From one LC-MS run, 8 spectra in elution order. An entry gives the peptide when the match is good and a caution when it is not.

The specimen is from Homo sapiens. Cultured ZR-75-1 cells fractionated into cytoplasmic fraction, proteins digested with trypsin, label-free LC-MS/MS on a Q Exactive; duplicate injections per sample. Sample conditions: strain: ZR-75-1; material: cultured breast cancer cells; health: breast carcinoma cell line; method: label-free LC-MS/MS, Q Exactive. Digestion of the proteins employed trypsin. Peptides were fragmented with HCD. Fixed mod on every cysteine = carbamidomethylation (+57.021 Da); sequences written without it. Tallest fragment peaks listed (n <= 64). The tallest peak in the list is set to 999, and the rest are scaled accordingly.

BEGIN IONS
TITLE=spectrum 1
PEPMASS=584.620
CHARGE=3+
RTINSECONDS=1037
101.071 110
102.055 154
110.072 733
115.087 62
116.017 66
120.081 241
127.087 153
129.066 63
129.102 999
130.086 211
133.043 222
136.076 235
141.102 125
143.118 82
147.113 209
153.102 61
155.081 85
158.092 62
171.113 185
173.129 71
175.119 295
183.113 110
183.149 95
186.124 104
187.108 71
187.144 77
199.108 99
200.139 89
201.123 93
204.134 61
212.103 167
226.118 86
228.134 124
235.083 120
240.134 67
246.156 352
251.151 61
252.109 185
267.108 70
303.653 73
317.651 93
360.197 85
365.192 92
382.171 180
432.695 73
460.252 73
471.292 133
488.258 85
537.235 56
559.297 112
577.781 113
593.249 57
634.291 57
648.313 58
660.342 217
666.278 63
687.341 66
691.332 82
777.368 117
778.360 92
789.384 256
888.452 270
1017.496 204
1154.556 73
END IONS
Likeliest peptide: TPGN(deam)NLHEVETAQGQR
Confidence: tentative, 55%
Other contenders: TPGNN(deam)LHEVETAQGQR (doubtful, 20%); TPGNNLHEVETAQGQR with an M+1 precursor (doubtful, 15%)
Peak annotations (top candidate): Imm-Q = 101.071; Imm-E = 102.055; Imm-H = 110.072; y1-NH3 = 158.092; a2 = 171.113; y1 = 175.119; b2 = 199.108; a3 = 228.134; y3 = 360.197; internal NLH = 365.192; b8++ = 432.695; y4 = 488.258; y5 = 559.297; y10++ = 577.781; internal PGN(deam)NLH = 634.291; y6 = 660.342; y14++ = 777.368; y7 = 789.384; y8 = 888.452; y9 = 1017.496; y10 = 1154.556

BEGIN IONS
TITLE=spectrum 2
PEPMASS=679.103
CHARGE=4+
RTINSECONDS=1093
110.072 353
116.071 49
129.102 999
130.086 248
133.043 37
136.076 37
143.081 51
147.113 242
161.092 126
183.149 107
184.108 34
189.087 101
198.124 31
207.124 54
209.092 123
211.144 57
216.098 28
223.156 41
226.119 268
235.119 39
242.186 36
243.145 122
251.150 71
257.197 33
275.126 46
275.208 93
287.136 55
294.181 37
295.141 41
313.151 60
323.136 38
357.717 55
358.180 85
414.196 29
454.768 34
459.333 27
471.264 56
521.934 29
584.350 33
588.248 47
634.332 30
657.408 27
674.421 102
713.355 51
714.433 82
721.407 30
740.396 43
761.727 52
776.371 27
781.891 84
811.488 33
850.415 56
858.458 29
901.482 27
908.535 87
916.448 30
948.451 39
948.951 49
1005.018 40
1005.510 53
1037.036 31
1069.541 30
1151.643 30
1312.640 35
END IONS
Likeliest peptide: TSNKPLM(ox)IIHHLDECPHSQALKK
Confidence: confident, 99%
Peak annotations: Imm-H = 110.072; y1-H2O = 129.102; y1-NH3 = 130.086; Imm-C(cam) = 133.043; y1 = 147.113; a2 = 161.092; b2 = 189.087; y2-H2O = 257.197; y2 = 275.208; internal SQA = 287.136; internal PLM(ox) = 358.180; b4-NH3 = 414.196; y8++ = 454.768; y4 = 459.333; internal PLM(ox)I = 471.264; internal PLM(ox)II = 584.350; internal PHSQAL = 634.332; y6 = 674.421; y12++ = 713.355; internal PLM(ox)IIH = 721.407; y19+++ = 761.727; y13++ = 781.891; y7 = 811.488; y14++ = 850.415; b8 = 901.482; y8 = 908.535; y17-CH4SO++ = 1005.018; y17++ = 1037.036; b10 = 1151.643; y11 = 1312.640

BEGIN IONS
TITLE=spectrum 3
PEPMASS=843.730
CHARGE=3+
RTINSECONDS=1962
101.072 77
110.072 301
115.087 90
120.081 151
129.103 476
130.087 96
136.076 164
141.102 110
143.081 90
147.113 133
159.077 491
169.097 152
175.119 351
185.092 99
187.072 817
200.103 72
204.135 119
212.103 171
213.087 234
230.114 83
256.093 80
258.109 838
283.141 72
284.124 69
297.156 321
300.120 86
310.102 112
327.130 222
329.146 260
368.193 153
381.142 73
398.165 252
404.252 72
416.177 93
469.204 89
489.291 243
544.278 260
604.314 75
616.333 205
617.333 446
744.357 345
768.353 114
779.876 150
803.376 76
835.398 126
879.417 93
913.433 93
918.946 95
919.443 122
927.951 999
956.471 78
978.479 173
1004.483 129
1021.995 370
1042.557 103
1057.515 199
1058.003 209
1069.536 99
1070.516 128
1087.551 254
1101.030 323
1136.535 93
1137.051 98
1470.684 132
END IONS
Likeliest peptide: DAAASASTPAQAPTSDSPVAEDASRR
Confidence: confident, 99%
Peak annotations: Imm-Q = 101.072; internal AA-CO = 115.087; internal PA-CO = 141.102; internal AA = 143.081; a2 = 159.077; internal PA = 169.097; y1 = 175.119; internal SP = 185.092; b2 = 187.072; internal AQ = 200.103; a3 = 230.114; b3 = 258.109; internal PAQ = 297.156; internal DSP = 300.120; b4 = 329.146; internal PAQA = 368.193; b5-H2O = 398.165; b5 = 416.177; b6-H2O = 469.204; y4 = 489.291; y10++ = 544.278; y5 = 604.314; y14++ = 744.357; y15++ = 779.876; y16-NH3++ = 835.398; y17++ = 879.417; y18-H2O++ = 918.946; y18-NH3++ = 919.443; y18++ = 927.951; y19++ = 978.479; y20++ = 1021.995; y21++ = 1057.515; y10-H2O = 1069.536; y10-NH3 = 1070.516; y10 = 1087.551; y22++ = 1101.030; y23++ = 1136.535; y14-NH3 = 1470.684

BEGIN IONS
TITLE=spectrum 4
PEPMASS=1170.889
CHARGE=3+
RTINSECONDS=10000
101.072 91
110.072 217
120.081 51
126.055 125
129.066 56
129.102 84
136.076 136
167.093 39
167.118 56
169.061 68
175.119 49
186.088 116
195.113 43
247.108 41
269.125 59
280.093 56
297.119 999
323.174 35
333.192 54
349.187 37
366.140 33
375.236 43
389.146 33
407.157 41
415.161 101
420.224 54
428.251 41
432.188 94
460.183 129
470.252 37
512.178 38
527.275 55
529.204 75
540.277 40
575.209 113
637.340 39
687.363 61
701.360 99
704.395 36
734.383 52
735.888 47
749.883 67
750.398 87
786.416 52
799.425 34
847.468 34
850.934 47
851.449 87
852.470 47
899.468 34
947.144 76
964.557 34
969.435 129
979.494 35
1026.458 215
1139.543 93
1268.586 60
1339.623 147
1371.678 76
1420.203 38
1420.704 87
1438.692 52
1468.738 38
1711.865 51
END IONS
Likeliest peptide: (pyro)-QGQYDPPPGASNILGLEASGHVAELGPGCQGHWK
Confidence: fairly confident, 90%
Peak annotations: Imm-Q = 101.072; Imm-H = 110.072; internal GA = 129.066; y1-H2O = 129.102; Imm-Y = 136.076; internal PP-CO = 167.118; b2 = 169.061; internal GQ = 186.088; internal PP = 195.113; a3 = 269.125; b3-NH3 = 280.093; b3 = 297.119; internal PPGA = 323.174; y2 = 333.192; internal PPPG = 349.187; internal QYD = 407.157; internal PPPGA = 420.224; internal SNIL = 428.251; a4 = 432.188; b4 = 460.183; y3 = 470.252; y4 = 527.275; internal PGASNI = 540.277; b5 = 575.209; y8 = 969.435; y9 = 1026.458; y10 = 1139.543; y11 = 1268.586; y12 = 1339.623; y27++ = 1371.678; y28++ = 1420.203; y28++ 13C = 1420.704; y13 = 1438.692; y29++ = 1468.738

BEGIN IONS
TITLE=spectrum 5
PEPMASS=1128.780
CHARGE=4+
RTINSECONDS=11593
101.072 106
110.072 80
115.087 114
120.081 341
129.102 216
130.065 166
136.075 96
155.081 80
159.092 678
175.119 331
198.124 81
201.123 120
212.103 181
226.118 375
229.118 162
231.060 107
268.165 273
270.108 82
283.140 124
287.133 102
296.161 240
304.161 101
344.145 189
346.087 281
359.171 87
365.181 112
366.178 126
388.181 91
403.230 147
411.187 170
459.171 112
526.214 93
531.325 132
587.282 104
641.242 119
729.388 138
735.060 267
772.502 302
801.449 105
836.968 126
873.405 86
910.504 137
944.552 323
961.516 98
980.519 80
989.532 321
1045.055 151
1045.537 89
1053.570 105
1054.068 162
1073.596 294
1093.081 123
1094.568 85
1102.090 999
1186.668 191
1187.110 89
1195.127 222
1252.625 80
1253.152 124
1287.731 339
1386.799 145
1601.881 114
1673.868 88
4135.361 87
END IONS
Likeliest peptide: (ac)-QAIDDDCNQTGQMTAGFLDWPQGTFASQVTLEGDKLKVER
Confidence: fairly confident, 90%
Peak annotations: Imm-Q = 101.072; Imm-F = 120.081; Imm-W = 159.092; y1 = 175.119; internal PQ-CO = 198.124; internal VT = 201.123; internal PQ = 226.118; internal ID = 229.118; internal DD = 231.060; internal PQG = 283.140; y2-NH3 = 287.133; y2 = 304.161; internal IDD = 344.145; internal DDD = 346.087; y3 = 403.230; internal IDDD = 459.171; y4 = 531.325; y20+++ = 735.060; y6 = 772.502; y14++ = 801.449; y15++ = 836.968; y16++ = 910.504; y8 = 944.552; y18-H2O++ = 980.519; y18++ = 989.532; y19-NH3++ = 1045.055; y19++ = 1053.570; y19++ 13C = 1054.068; y9 = 1073.596; y20-H2O++ = 1093.081; y20++ = 1102.090; y10 = 1186.668; y21++ = 1195.127; y22++ = 1252.625; y11 = 1287.731; y12 = 1386.799; y14 = 1601.881

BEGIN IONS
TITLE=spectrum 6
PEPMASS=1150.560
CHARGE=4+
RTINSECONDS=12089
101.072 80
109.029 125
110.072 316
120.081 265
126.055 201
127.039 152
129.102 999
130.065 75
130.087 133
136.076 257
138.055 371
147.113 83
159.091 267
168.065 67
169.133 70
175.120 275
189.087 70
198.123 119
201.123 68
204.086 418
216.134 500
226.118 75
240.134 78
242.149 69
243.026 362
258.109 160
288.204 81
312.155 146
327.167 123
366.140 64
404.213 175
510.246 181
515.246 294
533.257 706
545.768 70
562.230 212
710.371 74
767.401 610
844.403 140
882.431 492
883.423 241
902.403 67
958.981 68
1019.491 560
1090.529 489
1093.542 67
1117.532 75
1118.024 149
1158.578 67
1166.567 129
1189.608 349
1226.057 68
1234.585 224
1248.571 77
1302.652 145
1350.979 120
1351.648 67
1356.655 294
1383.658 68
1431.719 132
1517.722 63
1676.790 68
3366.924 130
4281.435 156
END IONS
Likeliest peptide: STSKEPVDFEQWIEKDLVHTEGQLQNEEIVAHDGSATYLR
Confidence: fairly confident, 90%
Peak annotations: Imm-Q = 101.072; Imm-H = 110.072; Imm-F = 120.081; Imm-Y = 136.076; Imm-W = 159.091; y1 = 175.120; b2 = 189.087; internal SK-H2O = 198.123; internal SK = 216.134; internal QL = 242.149; b3-H2O = 258.109; y2 = 288.204; internal PVD = 312.155; b4 = 404.213; y9++ = 510.246; b5-H2O = 515.246; b5 = 533.257; y10++ = 545.768; y6 = 710.371; y7 = 767.401; b8 = 844.403; y8 = 882.431; y9 = 1019.491; y10 = 1090.529; y11 = 1189.608; y22++ = 1234.585; b11 = 1248.571; b37+++ = 1383.658; y13 = 1431.719; y27-H2O++ = 1517.722; b14 = 1676.790

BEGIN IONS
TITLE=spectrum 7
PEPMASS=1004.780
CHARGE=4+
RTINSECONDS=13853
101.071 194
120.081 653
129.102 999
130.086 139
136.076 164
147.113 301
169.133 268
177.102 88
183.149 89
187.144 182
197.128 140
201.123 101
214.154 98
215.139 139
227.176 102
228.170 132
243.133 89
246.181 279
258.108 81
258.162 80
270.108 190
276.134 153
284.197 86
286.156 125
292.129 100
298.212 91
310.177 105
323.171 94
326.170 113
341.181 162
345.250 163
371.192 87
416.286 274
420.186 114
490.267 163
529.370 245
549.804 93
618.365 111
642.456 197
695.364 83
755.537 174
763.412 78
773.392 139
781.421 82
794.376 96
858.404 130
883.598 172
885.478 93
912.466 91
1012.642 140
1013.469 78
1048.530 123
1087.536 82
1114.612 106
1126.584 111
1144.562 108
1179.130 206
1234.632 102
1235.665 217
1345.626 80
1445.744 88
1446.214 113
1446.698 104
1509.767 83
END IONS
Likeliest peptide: KVFDKYMTISGFQIEETIDRETSGNLEQLLLAVVK with an M+1 precursor
Confidence: leaning, 65%
Other contenders: KVFDKYMTISGFQ(deam)IEETIDRETSGNLEQLLLAVVK (doubtful, 20%)
A deamidated peptide is hard to tell from a heavier isotope of the unmodified one.
Peak annotations (top candidate): Imm-Q = 101.071; Imm-F = 120.081; y1-H2O = 129.102; y1-NH3 = 130.086; Imm-Y = 136.076; y1 = 147.113; internal TI-CO = 187.144; internal TI-H2O = 197.128; internal IS = 201.123; internal TI = 215.139; internal LL = 227.176; b2 = 228.170; internal IE = 243.133; y2 = 246.181; internal EQ = 258.108; internal FQ = 276.134; internal LAV = 284.197; internal SGF = 292.129; internal LLA = 298.212; y3 = 345.250; internal QIE = 371.192; y4 = 416.286; internal SGFQ = 420.186; b4 = 490.267; y5 = 529.370; b5 = 618.365; y6 = 642.456; y7 = 755.537; b6-H2O = 763.412; b13++ = 773.392; b6 = 781.421; y8 = 883.598; b7 = 912.466; y9 = 1012.642; b28+++ = 1087.536; y20++ = 1114.612; y21++ = 1179.130; y22++ = 1235.665

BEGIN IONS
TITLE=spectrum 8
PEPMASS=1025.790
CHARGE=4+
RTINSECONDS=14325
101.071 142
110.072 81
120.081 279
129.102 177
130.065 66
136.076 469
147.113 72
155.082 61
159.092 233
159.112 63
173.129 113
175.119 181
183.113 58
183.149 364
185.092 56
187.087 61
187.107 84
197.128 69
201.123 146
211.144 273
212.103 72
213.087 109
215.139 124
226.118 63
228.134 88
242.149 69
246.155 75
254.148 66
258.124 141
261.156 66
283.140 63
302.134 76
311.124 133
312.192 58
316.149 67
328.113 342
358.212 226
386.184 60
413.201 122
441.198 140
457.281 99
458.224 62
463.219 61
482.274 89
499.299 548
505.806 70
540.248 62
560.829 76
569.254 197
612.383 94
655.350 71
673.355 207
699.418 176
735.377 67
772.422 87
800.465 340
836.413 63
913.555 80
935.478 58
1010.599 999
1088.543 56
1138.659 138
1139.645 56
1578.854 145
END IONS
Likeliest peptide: AWQTATTTLNASNLIYPIFVTDVPDDIQPITSLPGVAR with an M+1 precursor
Confidence: leaning, 70%
Other contenders: AWQTATTTLNASN(deam)LIYPIFVTDVPDDIQPITSLPGVAR (doubtful, 15%)
A deamidated peptide is hard to tell from a heavier isotope of the unmodified one.
Peak annotations (top candidate): Imm-Q = 101.071; Imm-F = 120.081; Imm-Y = 136.076; internal PG = 155.082; Imm-W = 159.092; internal VT-CO = 173.129; y1 = 175.119; internal VT-H2O = 183.113; internal PI-CO = 183.149; internal PD-CO = 185.092; internal VP = 197.128; internal VT = 201.123; internal PI = 211.144; internal PD = 213.087; internal TL = 215.139; internal QP = 226.118; internal LN = 228.134; internal IQ = 242.149; y2 = 246.155; internal PGV = 254.148; b2 = 258.124; internal PIT = 312.192; internal VTD = 316.149; internal PDD = 328.113; internal PIF = 358.212; b3 = 386.184; internal TDVP = 413.201; internal PDDI = 441.198; y9++ = 457.281; internal FVTD = 463.219; y5-NH3 = 482.274; y5 = 499.299; y10++ = 505.806; b5-H2O = 540.248; y11-H2O++ = 560.829; internal PDDIQ = 569.254; y6 = 612.383; internal PIFVTD = 673.355; y7 = 699.418; y8 = 800.465; y9 = 913.555; y10 = 1010.599; b10 = 1088.543; y11 = 1138.659; y15 = 1578.854